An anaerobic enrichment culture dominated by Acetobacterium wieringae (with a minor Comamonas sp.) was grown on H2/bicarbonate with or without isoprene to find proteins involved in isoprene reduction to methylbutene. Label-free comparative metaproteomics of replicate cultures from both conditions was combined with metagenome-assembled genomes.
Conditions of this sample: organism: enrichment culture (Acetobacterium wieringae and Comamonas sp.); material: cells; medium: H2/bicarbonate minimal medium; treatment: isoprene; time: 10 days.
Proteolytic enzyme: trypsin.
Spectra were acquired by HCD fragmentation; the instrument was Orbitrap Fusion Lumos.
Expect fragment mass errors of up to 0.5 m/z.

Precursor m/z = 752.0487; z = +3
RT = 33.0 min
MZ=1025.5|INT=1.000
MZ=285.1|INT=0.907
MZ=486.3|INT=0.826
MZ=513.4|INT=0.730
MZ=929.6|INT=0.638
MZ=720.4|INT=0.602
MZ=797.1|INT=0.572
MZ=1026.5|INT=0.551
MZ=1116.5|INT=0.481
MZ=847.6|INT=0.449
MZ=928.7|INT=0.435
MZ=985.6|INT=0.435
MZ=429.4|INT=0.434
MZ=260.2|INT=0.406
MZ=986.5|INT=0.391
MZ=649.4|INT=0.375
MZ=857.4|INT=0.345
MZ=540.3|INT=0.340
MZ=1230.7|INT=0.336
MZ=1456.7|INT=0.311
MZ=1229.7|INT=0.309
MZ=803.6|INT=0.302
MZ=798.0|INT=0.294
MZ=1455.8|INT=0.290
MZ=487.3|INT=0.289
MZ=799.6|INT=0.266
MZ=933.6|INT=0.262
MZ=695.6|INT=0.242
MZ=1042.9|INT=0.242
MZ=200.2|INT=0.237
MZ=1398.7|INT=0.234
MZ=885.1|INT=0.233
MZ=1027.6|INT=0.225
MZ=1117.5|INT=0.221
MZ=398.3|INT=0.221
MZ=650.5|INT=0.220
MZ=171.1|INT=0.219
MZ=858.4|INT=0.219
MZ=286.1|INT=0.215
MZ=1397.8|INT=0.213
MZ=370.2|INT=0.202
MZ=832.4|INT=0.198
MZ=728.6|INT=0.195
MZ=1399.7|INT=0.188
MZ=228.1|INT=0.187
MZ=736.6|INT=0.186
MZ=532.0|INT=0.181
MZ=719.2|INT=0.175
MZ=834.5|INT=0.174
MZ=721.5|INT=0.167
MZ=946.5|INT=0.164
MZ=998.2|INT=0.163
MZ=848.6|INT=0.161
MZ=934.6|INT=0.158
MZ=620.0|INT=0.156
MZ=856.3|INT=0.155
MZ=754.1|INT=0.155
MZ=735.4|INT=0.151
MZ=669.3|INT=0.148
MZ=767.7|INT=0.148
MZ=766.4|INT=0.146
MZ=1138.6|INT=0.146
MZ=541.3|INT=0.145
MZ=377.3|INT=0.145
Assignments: b2 171.1; y2 260.2; b3 285.1; b4 398.3; y4 486.3; y4+i 487.3; y9^2 513.4; y14^3 532.0; y16^3 620.0; y5 649.4; y18^3 695.6; y6 720.4; y6+i 721.5; y13^2 728.6; b14^2 767.7; y14^2 797.1; b7 799.6; b15^2 803.6; y15^2 847.6; y7 857.4; y7+i 858.4; b16^2 885.1; y16^2 or y8 928.7; b17^2 933.6; y17^2 985.6; b18^2 998.2; y9 1025.5; y9+i 1026.5; y18^2 1042.9; b10 1116.5; b10+i 1117.5; y10 1138.6; b11 1229.7; b13 1397.8; y12 1398.7; y12+i 1399.7; y13 1455.8; y13+i 1456.7
Best match: GINIYTHGEMLPAHAYPELK
Confidence: 0.99
Share of listed intensity explained: 69%
Bond coverage: 15 of 19
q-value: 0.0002